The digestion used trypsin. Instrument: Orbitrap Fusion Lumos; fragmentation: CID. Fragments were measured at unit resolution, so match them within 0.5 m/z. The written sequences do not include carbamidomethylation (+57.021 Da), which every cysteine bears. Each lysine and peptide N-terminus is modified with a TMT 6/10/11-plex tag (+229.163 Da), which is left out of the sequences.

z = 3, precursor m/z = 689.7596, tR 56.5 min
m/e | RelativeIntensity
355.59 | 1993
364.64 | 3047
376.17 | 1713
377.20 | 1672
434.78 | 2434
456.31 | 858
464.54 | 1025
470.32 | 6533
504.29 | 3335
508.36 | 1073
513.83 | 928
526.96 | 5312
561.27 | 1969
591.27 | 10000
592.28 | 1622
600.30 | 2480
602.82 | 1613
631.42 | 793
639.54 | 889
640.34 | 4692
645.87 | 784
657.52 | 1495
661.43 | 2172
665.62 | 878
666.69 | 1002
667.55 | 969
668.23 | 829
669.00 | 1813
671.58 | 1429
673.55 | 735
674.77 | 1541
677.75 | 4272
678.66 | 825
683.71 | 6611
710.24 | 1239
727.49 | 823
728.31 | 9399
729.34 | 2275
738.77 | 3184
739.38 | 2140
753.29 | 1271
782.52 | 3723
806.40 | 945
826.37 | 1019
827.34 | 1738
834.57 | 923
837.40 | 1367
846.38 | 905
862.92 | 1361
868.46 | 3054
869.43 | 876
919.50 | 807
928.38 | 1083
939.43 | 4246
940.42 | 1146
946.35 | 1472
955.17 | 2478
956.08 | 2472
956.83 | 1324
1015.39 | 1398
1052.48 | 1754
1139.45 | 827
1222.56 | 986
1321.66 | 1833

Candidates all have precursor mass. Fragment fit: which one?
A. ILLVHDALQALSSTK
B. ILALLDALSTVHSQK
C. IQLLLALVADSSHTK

Answer B: ILALLDALSTVHSQK.

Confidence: very high
Fragment matches: y1 376.17, y2 504.29, y3 591.27, y4 728.31, y4^2 364.64, y5 827.34, y6 928.38, y7 1015.39, y7^2 508.36, y9^2 600.30, y13^2 806.40, y14^2 862.92, b2 456.31, b4 640.34, b6 868.46, b7 939.43, b7^2 470.32, b8^2 526.96, b12^2 738.77, b13^2 782.52, b14^2 846.38, b9-H2O^2 561.27, b11-H2O^2 661.43, b14-H2O^2 837.40, precursor-H2O^3 683.71, y3 13C 592.28, y4 13C 729.34, b6 13C 869.43, b7 13C 940.42